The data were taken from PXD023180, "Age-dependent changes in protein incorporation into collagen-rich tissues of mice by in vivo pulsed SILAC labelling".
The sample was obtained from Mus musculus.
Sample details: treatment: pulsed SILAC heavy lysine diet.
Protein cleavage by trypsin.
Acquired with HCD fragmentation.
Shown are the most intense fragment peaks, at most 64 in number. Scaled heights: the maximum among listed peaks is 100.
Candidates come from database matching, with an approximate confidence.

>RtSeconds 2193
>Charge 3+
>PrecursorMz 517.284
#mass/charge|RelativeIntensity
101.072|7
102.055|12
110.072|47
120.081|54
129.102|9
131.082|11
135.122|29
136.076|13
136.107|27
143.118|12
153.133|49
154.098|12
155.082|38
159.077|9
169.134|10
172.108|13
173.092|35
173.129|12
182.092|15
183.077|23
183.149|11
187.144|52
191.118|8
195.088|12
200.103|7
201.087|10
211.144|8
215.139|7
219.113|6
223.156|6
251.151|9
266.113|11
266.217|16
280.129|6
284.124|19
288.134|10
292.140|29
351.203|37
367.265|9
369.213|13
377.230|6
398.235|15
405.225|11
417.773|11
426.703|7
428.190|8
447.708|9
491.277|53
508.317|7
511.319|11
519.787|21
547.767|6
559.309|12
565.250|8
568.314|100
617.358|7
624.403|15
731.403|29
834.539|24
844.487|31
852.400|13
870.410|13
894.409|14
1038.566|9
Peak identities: a1 (102.055), immonium H (110.072), y1-H2O (135.122), immonium Y (136.076), y1-NH3 (136.107), y1 (153.133), internal PG (155.082), a2 (173.092), b2-H2O (183.077), internal IP-CO (183.149), internal TI-CO (187.144), internal GH (195.088), b2 (201.087), internal IP (211.144), internal TI (215.139), internal HL-CO (223.156), internal HL (251.151), y2 (266.217), b3-H2O (284.124), internal PGH (292.140), y3 (367.265), internal TIPG (369.213), internal IPGH (405.225), y8++ (491.277), y9++ (519.787), y10-H2O++ (559.309), y10++ (568.314), y5 (617.358), y6 (731.403), y7 (844.487), y9 (1038.566)
Candidate: EATIPGHLNSYTIK[Label:13C(6)]
Confidence: 0.99
PTMs: a heavy SILAC label on K14
Monoisotopic mass: 1548.8243 Da
Explained intensity: 64%
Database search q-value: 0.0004
Stretches of unproven order: E1-A2, T3-I4, S10-Y11